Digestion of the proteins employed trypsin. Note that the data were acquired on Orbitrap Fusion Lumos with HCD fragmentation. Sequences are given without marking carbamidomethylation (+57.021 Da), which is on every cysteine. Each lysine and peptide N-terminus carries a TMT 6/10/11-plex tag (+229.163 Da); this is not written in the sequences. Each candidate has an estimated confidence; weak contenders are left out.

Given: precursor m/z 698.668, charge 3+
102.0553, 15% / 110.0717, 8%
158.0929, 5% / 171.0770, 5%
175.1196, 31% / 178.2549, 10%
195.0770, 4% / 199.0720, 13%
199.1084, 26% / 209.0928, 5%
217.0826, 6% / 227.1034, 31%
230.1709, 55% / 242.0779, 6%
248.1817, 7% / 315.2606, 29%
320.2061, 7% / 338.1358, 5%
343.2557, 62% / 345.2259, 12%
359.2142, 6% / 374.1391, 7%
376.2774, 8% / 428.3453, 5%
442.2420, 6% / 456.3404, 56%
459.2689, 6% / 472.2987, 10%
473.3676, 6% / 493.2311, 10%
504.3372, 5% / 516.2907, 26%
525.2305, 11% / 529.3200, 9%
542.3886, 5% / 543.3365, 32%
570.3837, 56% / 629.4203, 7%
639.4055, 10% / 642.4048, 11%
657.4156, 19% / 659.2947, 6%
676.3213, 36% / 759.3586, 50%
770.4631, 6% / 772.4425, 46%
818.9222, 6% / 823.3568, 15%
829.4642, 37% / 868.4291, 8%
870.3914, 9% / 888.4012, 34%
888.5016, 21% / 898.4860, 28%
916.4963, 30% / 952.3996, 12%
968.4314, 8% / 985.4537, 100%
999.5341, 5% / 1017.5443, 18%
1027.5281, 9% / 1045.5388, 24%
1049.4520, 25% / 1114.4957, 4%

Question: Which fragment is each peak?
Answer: 985.4537 [y9-CH4SO]; 343.2557 [b1]; 570.3837 [b3]; 456.3404 [b2]; 230.1709 [tag ion]; 759.3586 [y7-CH4SO]; 772.4425 [b5]; 829.4642 [b6]; 676.3213 [y6]; 888.4012 [y8-CH4SO]; 175.1196 [y1]; 227.1034 [int EP]; 916.4963 [b7]; 315.2606 [a1]; 898.4860 [b7-H2O]; 199.1084 [int EP-CO]; 516.2907 [y5]; 1049.4520 [y9]; 1045.5388 [b8]; 888.5016 [a7]; 657.4156 [b4]; 1017.5443 [a8]; 823.3568 [y7]; 102.0553 [E immonium]; 199.0720 [int SE-H2O]; 345.2259 [y3]; 952.3996 [y8]; 525.2305 [y9++]; 493.2311 [y9-CH4SO++]; 639.4055 [b4-H2O]; 1027.5281 [b8-H2O]; 374.1391 [int PEM(ox)]; 629.4203 [a4]; 459.2689 [y4]; 659.2947 [y6-NH3]; 442.2420 [y4-NH3]; 217.0826 [int SE]; 542.3886 [a3]; 158.0929 [y1-NH3]; 428.3453 [a2]; 209.0928 [int EP-H2O]; 1114.4957 [y10-CH4SO]

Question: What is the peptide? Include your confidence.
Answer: ILNSDGSEPEM(ox)CGNGIR
Est. probability: 99%